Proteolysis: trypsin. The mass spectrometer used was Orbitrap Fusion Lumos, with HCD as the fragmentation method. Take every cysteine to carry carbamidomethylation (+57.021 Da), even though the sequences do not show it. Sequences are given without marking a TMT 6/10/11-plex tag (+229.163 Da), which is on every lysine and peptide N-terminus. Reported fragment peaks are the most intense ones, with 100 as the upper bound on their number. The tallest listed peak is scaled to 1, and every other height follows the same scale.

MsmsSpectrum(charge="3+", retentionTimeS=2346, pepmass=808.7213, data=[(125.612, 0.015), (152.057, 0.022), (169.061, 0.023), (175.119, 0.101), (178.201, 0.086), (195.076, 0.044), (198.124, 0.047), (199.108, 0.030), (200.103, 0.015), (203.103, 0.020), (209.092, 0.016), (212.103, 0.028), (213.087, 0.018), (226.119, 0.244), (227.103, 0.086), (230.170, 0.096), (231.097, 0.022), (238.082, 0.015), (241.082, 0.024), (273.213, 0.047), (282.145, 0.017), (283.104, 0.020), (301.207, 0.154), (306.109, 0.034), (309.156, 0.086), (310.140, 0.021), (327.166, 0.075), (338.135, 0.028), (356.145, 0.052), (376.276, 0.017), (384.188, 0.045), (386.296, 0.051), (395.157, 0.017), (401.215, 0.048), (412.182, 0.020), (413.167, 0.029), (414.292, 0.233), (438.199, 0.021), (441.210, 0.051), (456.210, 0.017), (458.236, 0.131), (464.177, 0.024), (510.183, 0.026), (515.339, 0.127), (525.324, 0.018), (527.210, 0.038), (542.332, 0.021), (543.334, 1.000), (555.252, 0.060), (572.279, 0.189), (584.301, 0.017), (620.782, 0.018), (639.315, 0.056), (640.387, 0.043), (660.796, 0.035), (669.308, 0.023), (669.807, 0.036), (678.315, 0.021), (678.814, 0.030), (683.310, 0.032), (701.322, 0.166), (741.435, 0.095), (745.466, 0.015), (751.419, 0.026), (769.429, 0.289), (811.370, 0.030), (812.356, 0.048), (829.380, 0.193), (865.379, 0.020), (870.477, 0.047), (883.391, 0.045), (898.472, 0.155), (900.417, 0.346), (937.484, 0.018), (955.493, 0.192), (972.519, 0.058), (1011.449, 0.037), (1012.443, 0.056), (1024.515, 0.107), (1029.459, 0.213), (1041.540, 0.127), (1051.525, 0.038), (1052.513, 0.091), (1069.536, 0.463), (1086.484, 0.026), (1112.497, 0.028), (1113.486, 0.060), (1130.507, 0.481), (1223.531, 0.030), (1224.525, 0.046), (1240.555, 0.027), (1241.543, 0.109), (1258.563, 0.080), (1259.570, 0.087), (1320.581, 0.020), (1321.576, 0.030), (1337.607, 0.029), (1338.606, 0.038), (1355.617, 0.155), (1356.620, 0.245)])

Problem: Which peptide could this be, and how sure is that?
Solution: ALEPEEGNPQTEAQENGPER (99%)

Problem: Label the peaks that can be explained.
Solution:
b3+	543.334
y10+	1130.507
b8+	1069.536
y8+	900.417
b5+	769.429
y12+ M+1	1356.620
internal PQ	226.119
b2+	414.292
y9+	1029.459
y7+	829.380
b7+	955.493
y5+	572.279
y6+	701.322
b6+	898.472
y12+	1355.617
b1+	301.207
y4+	458.236
a3+	515.339
a8+	1041.540
y11-NH3+	1241.543
y1+	175.119
tag ion	230.170
a5+	741.435
b8-NH3+	1052.513
y11+ M+1	1259.570
internal EP	227.103
internal PQT-H2O	309.156
y11+	1258.563
internal PQT	327.166
y5-NH3+	555.252
y10-NH3+	1113.486
internal EPE	356.145
y4-NH3+	441.210
a2+	386.296
y7-NH3+	812.356
y3+	401.215
a1+	273.213
internal PQ-CO	198.124
a6+	870.477
y3-NH3+	384.188
y8-NH3+	883.391
b4+	640.387
y12-H2O+ M+1	1338.606
internal PEEGN	527.210
b8-H2O+	1051.525
y9-H2O+	1011.449
y12-H2O++ M+1	669.807
y6-H2O+	683.310
y7-H2O+	811.370
internal EP-CO	199.108
y12++ M+1	678.814
internal PEEG	413.167
y12-H2O+	1337.607
internal NP	212.103
internal EPE-H2O	338.135
y10-H2O+	1112.497
y11-H2O+	1240.555
b5-H2O+	751.419
y12-H2O++	669.308
internal TE	231.097
y12++	678.315
internal TE-CO	203.103
y11-H2O++	620.782
b7-H2O+	937.484
internal TE-H2O	213.087
b3-H2O+	525.324
internal PQTE	456.210
internal EP-H2O	209.092
internal AQ	200.103

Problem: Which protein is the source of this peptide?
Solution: 17S U2 SnRNP complex component HTATSF1 (Htatsf1, Q8BGC0), residues 481 to 500.

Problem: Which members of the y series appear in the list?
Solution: y1, y3, y4, y5, y6, y7, y8, y9, y10, y11 and y12.

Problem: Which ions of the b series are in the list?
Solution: b1, b2, b3, b4, b5, b6, b7 and b8.

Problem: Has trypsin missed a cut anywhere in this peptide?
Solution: Zero.